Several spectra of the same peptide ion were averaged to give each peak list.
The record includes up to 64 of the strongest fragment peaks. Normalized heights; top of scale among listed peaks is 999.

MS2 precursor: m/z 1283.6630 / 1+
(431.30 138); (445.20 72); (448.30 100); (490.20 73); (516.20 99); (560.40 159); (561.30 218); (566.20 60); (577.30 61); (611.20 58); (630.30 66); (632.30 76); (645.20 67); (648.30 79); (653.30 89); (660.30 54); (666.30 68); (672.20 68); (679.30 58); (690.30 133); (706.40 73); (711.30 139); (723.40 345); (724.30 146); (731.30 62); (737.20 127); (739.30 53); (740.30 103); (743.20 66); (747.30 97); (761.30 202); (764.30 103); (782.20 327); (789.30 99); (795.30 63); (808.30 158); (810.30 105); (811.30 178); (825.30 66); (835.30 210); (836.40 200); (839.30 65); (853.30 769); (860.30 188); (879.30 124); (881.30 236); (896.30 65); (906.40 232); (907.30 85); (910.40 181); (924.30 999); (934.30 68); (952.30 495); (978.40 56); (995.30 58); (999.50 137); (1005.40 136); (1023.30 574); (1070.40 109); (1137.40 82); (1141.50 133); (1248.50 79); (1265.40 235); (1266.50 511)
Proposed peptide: AAAAYIYEAVNK, probability 99%
Modified residues: none
Molecular formula: C59H90N14O18
Intensity explained: 48%
Backbone bonds with an ion: 10 of 11
From protein: Apovitellenin-1 (P02659)
Order taken from the database: none
Fragment assignments: 924.30 = b9, 853.30 = b8, 1023.30 = b10, 1266.50 = p-NH3, 723.40 = y6, 906.40 = b9-H2O, 561.30 = b6, 835.30 = b8-H2O, 560.40 = y5, 431.30 = y4, 999.50 = y8, 1005.40 = b10-H2O, 1141.50 = y10, 1070.40 = y9, 448.30 = b5, 907.30 = b9-H2O 13C, 1137.40 = b11

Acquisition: Sample species: Gallus gallus. The method of fragmentation was CID. The fragment scans are low resolution (about ±0.5 m/z).